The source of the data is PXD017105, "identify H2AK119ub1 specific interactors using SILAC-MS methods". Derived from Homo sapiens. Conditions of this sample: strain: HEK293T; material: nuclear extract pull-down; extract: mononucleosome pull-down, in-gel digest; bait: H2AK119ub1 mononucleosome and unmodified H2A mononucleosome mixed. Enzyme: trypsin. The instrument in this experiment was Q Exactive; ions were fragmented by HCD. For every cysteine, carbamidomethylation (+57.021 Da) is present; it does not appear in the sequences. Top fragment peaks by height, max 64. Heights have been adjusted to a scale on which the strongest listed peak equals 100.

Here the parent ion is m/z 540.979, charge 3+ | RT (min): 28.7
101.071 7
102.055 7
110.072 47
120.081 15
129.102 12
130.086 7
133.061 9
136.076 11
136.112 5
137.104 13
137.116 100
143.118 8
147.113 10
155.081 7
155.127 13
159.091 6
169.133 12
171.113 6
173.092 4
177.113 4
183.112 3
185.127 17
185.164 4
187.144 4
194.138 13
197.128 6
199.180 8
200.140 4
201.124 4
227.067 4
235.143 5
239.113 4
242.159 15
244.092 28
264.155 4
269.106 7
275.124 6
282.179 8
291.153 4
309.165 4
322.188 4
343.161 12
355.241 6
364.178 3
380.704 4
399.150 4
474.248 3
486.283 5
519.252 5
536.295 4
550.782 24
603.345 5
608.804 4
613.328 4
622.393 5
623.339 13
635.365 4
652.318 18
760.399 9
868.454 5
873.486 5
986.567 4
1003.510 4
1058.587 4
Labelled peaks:
y(1) 155.127
y(2) 242.159
y(3) 355.241
y(4) 486.283
y(5) 623.339
y(6) 760.399
y(6)++ 380.704
y(7) 873.486
y(8) 986.567
b(2) 194.138
b(3) 309.165
b(5) 536.295
b(6) 635.365
y(1)-H2O 137.116
b(2)-NH3 177.113
b(3)-H2O 291.153
internal DQV 343.161
internal LHHM 519.252
imm Q 101.071
imm H 110.072
Peptide call: GK[+8.0142]DQVVILHHMLSK[+8.0142]
Match probability: 99%
Modified residues: a heavy SILAC label on K2 and a heavy SILAC label on K14
Elemental formula: C59[13C]12H121N17[15N]4O19S
Calculated monoisotopic mass: 1619.9152 Da
Share of listed intensity explained: 45%
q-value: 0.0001
Protein: RNA cytidine acetyltransferase (NAT10, Q9H0A0)
Position in protein: 33-46
Stretches of unproven order: G1-K2, Q4-V5